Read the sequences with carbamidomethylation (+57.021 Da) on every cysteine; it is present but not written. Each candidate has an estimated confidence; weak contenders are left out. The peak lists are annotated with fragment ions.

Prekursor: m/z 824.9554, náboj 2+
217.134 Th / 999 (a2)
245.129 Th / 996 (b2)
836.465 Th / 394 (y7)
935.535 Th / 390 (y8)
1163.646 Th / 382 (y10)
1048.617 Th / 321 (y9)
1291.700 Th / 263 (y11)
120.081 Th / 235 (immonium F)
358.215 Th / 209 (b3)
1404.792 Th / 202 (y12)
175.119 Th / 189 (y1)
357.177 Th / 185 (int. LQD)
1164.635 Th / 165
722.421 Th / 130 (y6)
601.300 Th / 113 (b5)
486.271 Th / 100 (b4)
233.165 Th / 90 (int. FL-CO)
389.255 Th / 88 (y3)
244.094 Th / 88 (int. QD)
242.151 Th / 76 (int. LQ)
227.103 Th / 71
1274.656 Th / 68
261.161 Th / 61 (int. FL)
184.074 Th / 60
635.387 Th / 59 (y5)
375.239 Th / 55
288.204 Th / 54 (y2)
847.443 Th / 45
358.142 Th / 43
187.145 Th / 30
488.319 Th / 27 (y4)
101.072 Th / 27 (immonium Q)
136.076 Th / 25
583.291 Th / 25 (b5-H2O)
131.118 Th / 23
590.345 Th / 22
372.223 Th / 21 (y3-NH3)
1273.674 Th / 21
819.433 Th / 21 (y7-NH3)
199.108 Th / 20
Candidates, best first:
1. PFLQDLVNSFVTIR (prob. 0.99)
Formula: C77H121N19O21; Calculated monoisotopic mass: 1647.8984 Da; Mass error: -1.3 ppm; Explained intensity: 90%; Species: Neurospora crassa

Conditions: Species of origin: Neurospora crassa. The proteins underwent trypsin digestion. These spectra were measured on Q Exactive.